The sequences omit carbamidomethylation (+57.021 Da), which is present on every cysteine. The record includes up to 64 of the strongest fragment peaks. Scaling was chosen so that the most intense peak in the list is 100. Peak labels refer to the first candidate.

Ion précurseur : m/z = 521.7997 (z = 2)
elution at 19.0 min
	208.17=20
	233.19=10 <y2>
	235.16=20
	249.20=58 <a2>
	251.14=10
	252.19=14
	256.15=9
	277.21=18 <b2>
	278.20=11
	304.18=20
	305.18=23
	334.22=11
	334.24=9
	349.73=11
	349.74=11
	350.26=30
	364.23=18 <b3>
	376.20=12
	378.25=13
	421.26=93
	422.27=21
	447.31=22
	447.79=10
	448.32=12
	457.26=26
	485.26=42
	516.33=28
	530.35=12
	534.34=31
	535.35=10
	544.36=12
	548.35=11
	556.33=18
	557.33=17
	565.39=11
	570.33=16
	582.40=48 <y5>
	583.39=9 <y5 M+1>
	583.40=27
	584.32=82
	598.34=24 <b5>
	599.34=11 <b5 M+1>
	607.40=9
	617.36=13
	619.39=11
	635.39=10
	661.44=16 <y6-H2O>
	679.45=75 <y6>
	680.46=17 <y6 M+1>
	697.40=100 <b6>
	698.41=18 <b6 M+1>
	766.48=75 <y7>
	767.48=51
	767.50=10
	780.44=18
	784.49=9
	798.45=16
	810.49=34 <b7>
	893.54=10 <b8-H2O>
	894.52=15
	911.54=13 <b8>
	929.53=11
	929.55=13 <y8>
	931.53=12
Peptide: IYSPHVLTL (99%)
Modifications: none; Precursor mass error: -1.0 ppm; Explained intensity: 39%; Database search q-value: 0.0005; Protein match: Vacuolar protein sorting-associated protein 1 (VPS1, P21576); Protein positions: 166-174; Cleavage: one end was not made by the enzyme; Residues whose order the peaks leave open: none

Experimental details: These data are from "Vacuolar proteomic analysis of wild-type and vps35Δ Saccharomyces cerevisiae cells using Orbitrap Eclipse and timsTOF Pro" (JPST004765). Biological source: Saccharomyces cerevisiae. The proteins were cleaved with trypsin. Fragment tolerance: 0.5 m/z.